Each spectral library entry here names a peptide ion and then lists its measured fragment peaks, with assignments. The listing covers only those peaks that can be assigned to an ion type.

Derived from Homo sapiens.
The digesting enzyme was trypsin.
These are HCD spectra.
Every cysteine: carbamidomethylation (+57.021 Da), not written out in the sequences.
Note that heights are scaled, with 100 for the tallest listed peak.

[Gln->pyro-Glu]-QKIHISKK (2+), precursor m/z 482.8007
110.072 26 H immonium
129.102 100 y1-18
130.086 24 y1-17
147.113 48 y1
240.133 23 b2
251.150 9 internal-IH
275.208 5 y2
335.208 7 b3-18
353.220 21 b3
362.239 19 y3
462.283 8 a4
473.796 27 precursor-18^2+
474.297 27 precursor-18^2+ 13C
475.323 19 y4
490.278 9 b4
575.365 9 a5
603.361 14 b5
612.383 20 y5
725.468 6 y6
818.482 16 b7
Chance of being right: 0.99

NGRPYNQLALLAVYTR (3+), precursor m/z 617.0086
101.072 21 Q immonium
136.076 70 Y immonium
157.134 12 internal-LA-28
175.119 9 y1
185.128 20 internal-LA
199.181 18 internal-LL-28
227.175 12 internal-LL
351.670 8 b6^2+
407.185 12 b7-17^2+
415.699 35 b7^2+
439.230 17 y3
472.241 27 b8^2+
499.246 12 b9-17^2+
507.760 37 b9^2+
538.300 36 y4
564.306 19 b10^2+
609.336 100 y5
702.332 12 b6
722.419 67 y6
830.388 43 b7
835.507 52 y7
906.543 59 y8
943.478 9 b8
1014.510 33 b9
1127.590 18 b10
Chance of being right: 0.99